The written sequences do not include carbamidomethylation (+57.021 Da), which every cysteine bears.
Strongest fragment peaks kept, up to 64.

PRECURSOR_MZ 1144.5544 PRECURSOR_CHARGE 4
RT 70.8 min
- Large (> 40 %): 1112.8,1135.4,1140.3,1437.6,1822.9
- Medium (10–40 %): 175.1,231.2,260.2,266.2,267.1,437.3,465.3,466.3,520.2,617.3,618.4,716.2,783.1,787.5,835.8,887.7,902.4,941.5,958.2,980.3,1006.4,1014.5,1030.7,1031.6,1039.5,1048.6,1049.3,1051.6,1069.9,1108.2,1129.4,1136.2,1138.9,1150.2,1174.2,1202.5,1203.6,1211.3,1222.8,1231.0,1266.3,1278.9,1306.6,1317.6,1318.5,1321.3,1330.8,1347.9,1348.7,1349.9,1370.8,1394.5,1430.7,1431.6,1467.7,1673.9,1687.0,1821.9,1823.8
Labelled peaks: 175.1: y1, 266.2: b2, 520.2: y9(2+) or b9-18(2+), 617.3: y5, 716.2: y6 or y12(2+), 783.1: b21(3+), 787.5: y7, 902.4: y8, 1039.5: y9, 1138.9: b20(2+), 1150.2: y20(2+), 1174.2: b21(2+), 1202.5: y10, 1203.6: y10 isotope, 1211.3: y32(3+), 1231.0: b22(2+), 1266.3: b23(2+), 1306.6: y23(2+), 1317.6: y11, 1318.5: y11 isotope, 1321.3: b24-18(2+) or y35(3+), 1370.8: y24(2+), 1394.5: b25(2+) or y37(3+), 1430.7: y12, 1431.6: y12 isotope, 1467.7: b39(3+), 1687.0: b30(2+)
Match: KHEAFESDLAAHQDRVEQIAAIAQELNELDYHDAVNVNDR via the M+1 peak
Estimated probability: 70%
Competing matches: KHEAFESDLAAHQDRVEQ[+0.9840]IAAIAQELNELDYHDAVNVNDR (5%)

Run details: The sample was taken from Homo sapiens. Sample conditions: material: skeletal muscle biopsy; clinical group: healthy (no neuromuscular disorder); extract: whole tissue protein lysate, tryptic digest. The peptides come from proteins digested with trypsin. Fragmentation by HCD; spectra measured on Orbitrap Fusion Lumos. Fragment m/z values are accurate only to about 0.5.